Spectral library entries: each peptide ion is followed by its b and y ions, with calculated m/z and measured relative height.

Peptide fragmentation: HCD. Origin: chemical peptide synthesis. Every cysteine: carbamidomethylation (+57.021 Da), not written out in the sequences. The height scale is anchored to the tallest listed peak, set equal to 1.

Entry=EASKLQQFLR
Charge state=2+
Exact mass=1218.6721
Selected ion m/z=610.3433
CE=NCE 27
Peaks
175.119 | 0.38 "y1"
201.087 | 0.08 "b2"
288.203 | 0.08 "y2"
416.214 | 0.12 "b4"
435.271 | 0.17 "y3"
466.787 | 0.33 "y7++"
510.303 | 0.83 "y8++"
529.298 | 0.12 "b5"
545.822 | 0.33 "y9++"
563.330 | 0.33 "y4"
657.357 | 0.04 "b6"
691.389 | 0.96 "y5"
785.415 | 0.04 "b7"
804.473 | 1.00 "y6"
932.568 | 0.12 "y7"
1019.600 | 0.25 "y8"

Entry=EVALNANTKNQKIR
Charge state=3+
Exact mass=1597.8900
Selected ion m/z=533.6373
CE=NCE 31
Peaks
175.119 | 0.07 "y1"
229.118 | 0.12 "b2"
288.203 | 0.03 "y2"
300.155 | 0.04 "b3"
393.751 | 0.02 "y6++"
416.298 | 0.03 "y3"
444.275 | 0.05 "y7++"
501.296 | 0.14 "y8++"
536.815 | 0.37 "y9++"
544.357 | 0.03 "y4"
593.836 | 1.00 "y10++"
650.378 | 0.40 "y11++"
658.399 | 0.09 "y5"
685.897 | 0.87 "y12++"
735.431 | 0.03 "y13++"
786.494 | 0.03 "y6"
887.542 | 0.03 "y7"
1001.585 | 0.03 "y8"
1072.622 | 0.01 "y9"

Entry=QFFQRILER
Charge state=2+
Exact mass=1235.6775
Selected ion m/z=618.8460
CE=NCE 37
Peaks
175.119 | 1.00 "y1"
276.134 | 0.20 "b2"
304.162 | 0.06 "y2"
407.748 | 0.03 "y6++"
417.246 | 0.16 "y3"
423.203 | 0.05 "b3"
530.330 | 0.21 "y4"
554.817 | 0.07 "y8++"
707.362 | 0.07 "b5"
933.531 | 0.07 "b7"
1062.573 | 0.19 "b8"

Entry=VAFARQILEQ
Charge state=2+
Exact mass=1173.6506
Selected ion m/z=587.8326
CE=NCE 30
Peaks
147.076 | 1.00 "y1"
171.113 | 0.19 "b2"
273.163 | 0.02 "b5++"
276.119 | 0.15 "y2"
318.181 | 0.03 "b3"
337.193 | 0.06 "b6++"
389.203 | 0.08 "y3"
393.727 | 0.03 "y6++"
502.780 | 0.02 "y8++"
514.798 | 0.02 "b9++"
545.319 | 0.04 "b5"
673.378 | 0.07 "b6"
786.462 | 0.40 "b7"
857.484 | 0.10 "y7"
899.546 | 0.53 "b8"
1004.552 | 0.25 "y8"
1028.589 | 0.55 "b9"
1075.589 | 0.06 "y9"

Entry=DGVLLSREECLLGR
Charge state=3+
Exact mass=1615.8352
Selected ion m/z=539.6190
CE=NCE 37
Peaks
173.056 | 0.08 "b2"
175.119 | 0.07 "y1"
232.140 | 0.05 "y2"
272.124 | 0.19 "b3"
345.224 | 0.05 "y3"
385.208 | 0.02 "b4"
458.309 | 0.03 "y4"
516.766 | 0.04 "y8++"
560.282 | 0.36 "y9++"
616.824 | 0.66 "y10++"
618.339 | 0.06 "y5"
673.366 | 1.00 "y11++"
722.901 | 0.04 "y12++"
747.382 | 0.05 "y6"
751.411 | 0.01 "y13++"
876.424 | 0.06 "y7"

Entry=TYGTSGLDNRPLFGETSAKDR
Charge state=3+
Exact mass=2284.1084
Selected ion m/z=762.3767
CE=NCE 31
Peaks
175.119 | 0.18 "y1"
265.118 | 0.21 "b2"
290.146 | 0.01 "y2"
322.140 | 0.11 "b3"
339.182 | 0.01 "y6++"
423.187 | 0.02 "b4"
489.278 | 0.01 "y4"
505.749 | 0.01 "y9++"
576.310 | 0.04 "y5"
610.817 | 0.01 "y11++"
677.358 | 0.06 "y6"
688.868 | 0.02 "y12++"
745.889 | 0.36 "y13++"
803.403 | 0.13 "y14++"
806.400 | 0.01 "y7"
859.945 | 0.08 "y15++"
863.422 | 0.06 "y8"
888.455 | 0.27 "y16++"
931.971 | 0.40 "y17++"
982.495 | 0.15 "y18++"
1011.006 | 1.00 "y19++"
1092.538 | 0.04 "y20++"
1220.627 | 0.06 "y11"

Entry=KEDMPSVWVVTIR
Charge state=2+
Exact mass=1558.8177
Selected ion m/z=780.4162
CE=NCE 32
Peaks
175.119 | 0.10 "y1"
258.145 | 0.09 "b2"
288.203 | 0.02 "y2"
373.172 | 0.12 "b3"
389.251 | 0.05 "y3"
488.319 | 0.05 "y4"
504.212 | 0.14 "b4"
587.388 | 0.04 "y5"
773.467 | 0.19 "y6"
787.365 | 0.04 "b7"
872.535 | 0.06 "y7"
959.567 | 0.11 "y8"
973.445 | 0.02 "b8"
1056.620 | 1.00 "y9"
1187.661 | 0.21 "y10"
1272.629 | 0.02 "b11"
1302.688 | 0.27 "y11"
1385.713 | 0.02 "b12"
1431.730 | 0.19 "y12"

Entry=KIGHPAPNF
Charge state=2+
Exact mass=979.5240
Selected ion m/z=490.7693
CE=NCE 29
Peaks
166.086 | 0.15 "y1"
242.186 | 0.03 "b2"
280.129 | 0.11 "y2"
299.208 | 0.02 "b3"
302.682 | 0.07 "b6++"
351.208 | 0.07 "b7++"
377.182 | 1.00 "y3"
408.230 | 0.34 "b8++"
436.267 | 0.54 "b4"
448.219 | 0.07 "y4"
533.319 | 0.04 "b5"
545.272 | 0.30 "y5"
604.357 | 0.82 "b6"
682.331 | 0.02 "y6"
701.409 | 0.04 "b7"
739.352 | 0.14 "y7"
815.452 | 0.16 "b8"
852.436 | 0.10 "y8"

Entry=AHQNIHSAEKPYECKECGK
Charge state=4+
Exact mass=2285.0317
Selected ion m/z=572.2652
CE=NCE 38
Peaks
147.113 | 0.11 "y1"
204.134 | 0.20 "y2"
209.103 | 1.00 "b2"
337.162 | 0.17 "b3"
351.178 | 0.09 "b6++"
364.165 | 0.37 "y3"
391.170 | 0.07 "y6++"
394.694 | 0.09 "b7++"
451.205 | 0.33 "b4"
493.208 | 0.16 "y4"
494.733 | 0.10 "b9++"
564.289 | 0.33 "b5"
574.924 | 0.07 "y14+++"
585.750 | 0.27 "y9++"
621.302 | 0.16 "y5"
649.797 | 0.10 "y10++"
693.319 | 0.06 "y17+++"
714.318 | 0.05 "y11++"
749.837 | 0.05 "y12++"
781.333 | 0.31 "y6"
793.353 | 0.23 "y13++"
861.882 | 0.10 "y14++"
910.376 | 0.28 "y7"
918.424 | 0.04 "y15++"
1073.439 | 0.14 "y8"
1170.492 | 0.55 "y9"

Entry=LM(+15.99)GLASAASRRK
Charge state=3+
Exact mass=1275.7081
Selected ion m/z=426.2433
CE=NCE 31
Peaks
147.113 | 0.01 "y1"
261.127 | 0.04 "b2"
318.148 | 0.03 "b3"
388.230 | 0.05 "y7++"
423.749 | 0.15 "y8++"
480.291 | 0.06 "y9++"
508.802 | 1.00 "y10++"
582.319 | 0.29 "y11++"

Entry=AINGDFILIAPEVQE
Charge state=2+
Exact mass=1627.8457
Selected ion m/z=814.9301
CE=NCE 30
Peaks
148.060 | 0.18 "y1"
185.128 | 0.06 "b2"
276.119 | 0.45 "y2"
299.171 | 0.03 "b3"
375.187 | 0.20 "y3"
471.220 | 0.10 "b5"
601.283 | 0.90 "y5"
618.288 | 0.23 "b6"
672.320 | 1.00 "y6"
731.372 | 0.31 "b7"
844.456 | 0.30 "b8"
898.488 | 0.09 "y8"
957.540 | 0.10 "b9"
1028.578 | 0.09 "b10"